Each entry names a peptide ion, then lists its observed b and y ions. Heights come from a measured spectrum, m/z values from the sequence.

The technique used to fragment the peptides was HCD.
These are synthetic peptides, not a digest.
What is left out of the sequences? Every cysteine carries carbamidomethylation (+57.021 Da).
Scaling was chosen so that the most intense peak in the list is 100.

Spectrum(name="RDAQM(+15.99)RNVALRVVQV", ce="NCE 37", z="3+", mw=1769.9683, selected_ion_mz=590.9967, mz_values=[118.086,246.145,272.135,343.172,345.213,387.687,444.709,471.231,529.762,577.362,600.383,618.266,650.880,713.467,714.909,750.427,784.504,807.941,883.572,997.615], intensity_values=[41.7,41.7,91.7,25.0,8.3,33.3,16.7,91.7,50.0,66.7,16.7,8.3,16.7,41.7,16.7,16.7,100.0,8.3,41.7,66.7], ion=["y1","y2","b2","b3","y3","b6++","b7++","b4","b9++","y10++","y5","b5","y11++","y6","y12++","y13++","y7","y14++","y8","y9"])

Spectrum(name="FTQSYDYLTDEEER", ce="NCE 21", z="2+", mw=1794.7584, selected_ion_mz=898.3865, mz_values=[175.119,249.123,304.162,377.182,433.204,446.206,464.214,562.247,627.277,677.274,742.304,774.328,778.321,824.852,891.405,905.368,1018.452,1054.469,1119.499,1169.496,1234.526,1332.559,1363.569,1419.591,1492.611,1547.650,1621.654], intensity_values=[8.0,15.0,11.0,22.0,14.0,12.0,23.0,16.0,16.0,36.0,26.0,95.0,94.0,22.0,70.0,14.0,18.0,48.0,8.0,100.0,5.0,48.0,3.0,74.0,3.0,13.0,2.0], ion=["y1","b2","y2","b3","y3","y7++","b4","y4","b5","y5","b6","y12++","y6","y13++","y7","b7","b8","y8","b9","y9","b10","y10","b11","y11","b12","y12","b13"])

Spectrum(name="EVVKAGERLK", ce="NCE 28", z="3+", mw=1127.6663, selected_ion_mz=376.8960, mz_values=[147.113,208.653,229.118,301.685,337.203,401.251,416.298,450.785,491.788,500.319,602.362,673.399,801.494], intensity_values=[20.3,4.1,4.1,13.5,37.8,95.9,6.8,72.9,25.7,10.8,37.8,100.0,8.1], ion=["y1","y3++","b2","y5++","y6++","y7++","y3","y8++","b9++","y9++","y5","y6","y7"])

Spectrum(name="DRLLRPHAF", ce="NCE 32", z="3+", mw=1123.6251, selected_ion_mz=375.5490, mz_values=[166.086,237.123,272.135,327.706,374.182,376.232,385.219,427.256,444.762,480.280,498.303,654.405,751.457], intensity_values=[78.0,11.0,11.0,15.0,3.0,15.0,8.0,3.0,100.0,10.0,7.0,4.0,14.0], ion=["y1","y2","b2","b5++","y3","b6++","b3","y7++","b7++","b8++","b4","b5","b6"])

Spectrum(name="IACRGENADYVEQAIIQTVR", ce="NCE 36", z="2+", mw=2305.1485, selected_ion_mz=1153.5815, mz_values=[175.119,185.128,274.187,345.159,375.235,501.260,503.294,616.378,625.285,687.324,689.806,729.462,753.836,789.354,800.499,872.404,928.557,981.506,987.431,1057.600,1061.521,1150.495,1156.668,1249.563,1319.732,1378.606,1434.759,1505.796,1577.701,1619.839,1690.785,1805.903], intensity_values=[44.0,7.0,7.0,6.0,6.0,20.0,16.0,17.0,8.0,12.0,10.0,10.0,7.0,16.0,9.0,7.0,32.0,6.0,100.0,18.0,4.0,14.0,16.0,14.0,68.0,14.0,13.0,8.0,9.0,12.0,4.0,15.0], ion=["y1","b2","y2","b3","y3","b4","y4","y5","b11++","b6","b12++","y6","b13++","b14++","y7","b8","y8","y17++","b9","y9","y18++","b10","y10","b11","y11","b12","y12","y13","b14","y14","b15","y16"])

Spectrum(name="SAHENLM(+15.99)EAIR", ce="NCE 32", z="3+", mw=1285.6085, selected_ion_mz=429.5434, mz_values=[159.076,175.119,288.203,296.135,326.656,359.240,425.178,488.283,539.221,635.318,652.305,799.340], intensity_values=[5.0,35.0,21.0,15.0,4.0,46.0,16.0,100.0,47.0,17.0,42.0,2.0], ion=["b2","y1","y2","b3","b6++","y3","b4","y4","b5","y5","b6","b7"])

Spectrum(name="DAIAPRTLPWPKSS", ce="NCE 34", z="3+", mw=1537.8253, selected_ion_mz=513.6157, mz_values=[106.050,187.071,193.082,209.618,300.155,321.177,351.184,363.201,371.193,418.230,584.827,604.309,620.346,624.346,676.888,701.362,717.399,725.394,838.478,935.531,1168.647], intensity_values=[8.0,48.0,5.0,2.0,24.0,9.0,16.0,1.0,4.0,100.0,37.0,8.0,51.0,7.0,25.0,14.0,1.0,6.0,9.0,30.0,2.0], ion=["y1","b2","y2","y4++","b3","y3","y6++","b7++","b4","y4","y10++","y5","y11++","b6","y12++","y6","b13++","b7","b8","b9","y10"])

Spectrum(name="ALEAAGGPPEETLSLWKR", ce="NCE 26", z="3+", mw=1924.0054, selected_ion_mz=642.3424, mz_values=[175.119,185.128,303.214,314.171,385.208,456.245,489.293,513.267,570.288,602.377,629.843,678.370,689.409,706.880,735.391,770.910,802.493,806.428,870.949,903.541,1032.584,1161.626,1258.679,1355.732], intensity_values=[5.0,41.0,2.0,24.0,13.0,7.0,4.0,2.0,2.0,2.0,6.0,60.0,5.0,30.0,100.0,67.0,2.0,64.0,45.0,3.0,2.0,1.0,7.0,1.0], ion=["y1","b2","y2","b3","b4","b5","y3","b6","b7","y4","y10++","y11++","y5","y12++","y13++","y14++","y6","y15++","y16++","y7","y8","y9","y10","y11"])

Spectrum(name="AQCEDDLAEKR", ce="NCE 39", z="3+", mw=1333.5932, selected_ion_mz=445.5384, mz_values=[175.119,200.103,252.150,303.214,308.692,366.206,423.719,432.257,488.241,503.294,616.378,731.405,846.432,975.474], intensity_values=[76.0,27.0,7.0,97.0,13.0,7.0,4.0,45.0,2.0,100.0,56.0,31.0,46.0,16.0], ion=["y1","b2","y4++","y2","y5++","y6++","y7++","y3","y8++","y4","y5","y6","y7","y8"])

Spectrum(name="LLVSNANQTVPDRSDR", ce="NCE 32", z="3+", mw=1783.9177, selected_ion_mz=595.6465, mz_values=[175.119,227.175,326.244,373.183,377.178,473.241,533.279,537.270,594.292,629.810,686.832,730.348,745.359,779.882,836.424], intensity_values=[10.0,32.0,2.0,2.0,1.0,2.0,4.0,2.0,9.0,10.0,17.0,82.0,2.0,100.0,12.0], ion=["y1","b2","b3","y6++","y3","y8++","y4","y9++","y10++","y11++","y12++","y13++","y6","y14++","y15++"])

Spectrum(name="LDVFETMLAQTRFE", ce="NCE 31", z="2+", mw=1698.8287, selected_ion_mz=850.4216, mz_values=[148.060,229.118,295.129,328.187,451.230,475.255,552.278,604.298,680.336,705.345,751.373,836.386,864.457,949.470,995.498,1096.546,1225.588,1372.657,1405.714,1586.752], intensity_values=[6.0,34.0,13.0,49.0,16.0,8.0,34.0,11.0,43.0,7.0,100.0,9.0,67.0,4.0,59.0,79.0,58.0,40.0,4.0,4.0], ion=["y1","b2","y2","b3","y3","b4","y4","b5","y5","b6","y6","b7","y7","b8","y8","y9","y10","y11","b12","y13"])

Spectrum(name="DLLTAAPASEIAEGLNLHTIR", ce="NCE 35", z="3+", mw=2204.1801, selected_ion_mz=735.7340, mz_values=[175.119,229.118,288.203,342.202,389.251,443.250,462.275,514.287,526.310,526.796,562.315,585.324,618.857,639.394,683.378,726.894,753.437,762.412,810.939,846.457,866.521,881.976,923.542,932.500,989.042,1052.585,1123.622,1236.706,1365.749,1452.781], intensity_values=[15.6,100.0,6.5,23.4,22.1,15.6,3.9,5.2,24.7,2.6,5.2,5.2,5.2,9.1,2.6,13.0,19.5,5.2,83.1,24.7,6.5,7.8,40.3,7.8,2.6,24.7,42.8,13.0,3.9,3.9], ion=["y1","b2","y2","b3","y3","b4","y8++","b5","y4","y9++","y10++","b6","y11++","y5","y12++","y13++","y6","y14++","y15++","y16++","y7","y17++","y8","y18++","y19++","y9","y10","y11","y12","y13"])